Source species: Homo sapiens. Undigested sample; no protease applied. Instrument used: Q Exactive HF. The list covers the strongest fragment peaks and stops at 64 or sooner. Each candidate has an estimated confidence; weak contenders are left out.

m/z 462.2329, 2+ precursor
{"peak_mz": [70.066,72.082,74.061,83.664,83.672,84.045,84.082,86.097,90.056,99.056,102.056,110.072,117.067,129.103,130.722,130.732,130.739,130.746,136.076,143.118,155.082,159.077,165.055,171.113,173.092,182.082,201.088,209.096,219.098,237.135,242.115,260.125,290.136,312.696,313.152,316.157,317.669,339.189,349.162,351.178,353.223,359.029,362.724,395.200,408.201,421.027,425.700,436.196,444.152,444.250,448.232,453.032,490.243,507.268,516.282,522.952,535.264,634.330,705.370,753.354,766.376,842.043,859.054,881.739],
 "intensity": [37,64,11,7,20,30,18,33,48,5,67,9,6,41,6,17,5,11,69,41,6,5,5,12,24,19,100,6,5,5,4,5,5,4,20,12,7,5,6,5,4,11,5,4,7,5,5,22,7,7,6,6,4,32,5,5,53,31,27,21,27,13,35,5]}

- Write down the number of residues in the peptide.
  9 residues in total.

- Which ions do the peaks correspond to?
  90.06 y1+ +A, 219.10 y2+ +E, 290.14 y3+ +A, 436.20 b4+, 535.26 b5+ +V, 634.33 b6+ +V, 317.67 b6++, 705.37 b7+ +A, 201.09 y2-H2O+, 408.20 a4+, 507.27 a5+, 349.16 internal-PNH, 351.18 internal-NHV, 448.23 internal-PNHV, 70.07 P immonium, 72.08 V immonium, 84.05 E-H2O immonium, 102.06 E immonium, 110.07 H immonium

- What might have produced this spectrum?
  SPNHVVAEA
Certainty: firm, 99%

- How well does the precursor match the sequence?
  Compared with the calculated m/z (462.2327), the error amounts to +0.4 ppm.

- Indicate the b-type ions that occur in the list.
  b4, b5, b6 and b7.

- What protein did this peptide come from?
  Prolyl 4-hydroxylase subunit alpha-3 (P4HA3, Q7Z4N8), residues 277 to 285.

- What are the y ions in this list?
  y1, y2 and y3.